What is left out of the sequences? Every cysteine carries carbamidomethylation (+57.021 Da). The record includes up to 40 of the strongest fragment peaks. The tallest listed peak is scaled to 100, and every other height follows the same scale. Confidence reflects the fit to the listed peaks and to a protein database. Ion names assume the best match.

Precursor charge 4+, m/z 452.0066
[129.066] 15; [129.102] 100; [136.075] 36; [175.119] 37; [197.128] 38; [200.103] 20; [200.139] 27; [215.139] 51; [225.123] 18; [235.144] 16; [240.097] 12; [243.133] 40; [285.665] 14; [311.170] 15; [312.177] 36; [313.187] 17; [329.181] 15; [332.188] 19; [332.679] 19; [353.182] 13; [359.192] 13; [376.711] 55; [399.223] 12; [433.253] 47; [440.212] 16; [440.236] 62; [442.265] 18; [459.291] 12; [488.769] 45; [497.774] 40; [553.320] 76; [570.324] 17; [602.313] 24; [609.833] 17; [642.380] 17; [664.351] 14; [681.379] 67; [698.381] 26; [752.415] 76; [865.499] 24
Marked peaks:
mz,ion
175.119,y1 +R
312.177,y2 +H
440.236,y3 +Q
553.320,y4 +I
681.379,y5 +Q
752.415,y6 +A
376.711,y6++
865.499,y7 +L
433.253,y7++
497.774,y8++ +E
332.188,y8+++
200.139,b2 +AK
329.181,b3 +E
442.265,b4 +L
570.324,b5 +Q
285.665,b5++
698.381,b6 +Q
664.351,y5-NH3
332.679,y5-NH3++
488.769,y8-H2O++
609.833,y10-NH3++
311.170,b3-H2O
200.103,internal AQ
215.139,internal EL-CO
225.123,internal EL-H2O
243.133,internal EL
313.187,internal LAQ
Ranked matches:
#1 AKELQQLELAQIQHR: firm, 99%
Precursor mass error: +1.0 ppm
Explained intensity: 74%
Species: Homo sapiens
Precursor neutral mass: 1803.997 Da

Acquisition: The sample under study is from Homo sapiens. Conditions of this sample: strain: HEK293T; material: cells. Cleaved with trypsin. Precursors were fragmented using HCD.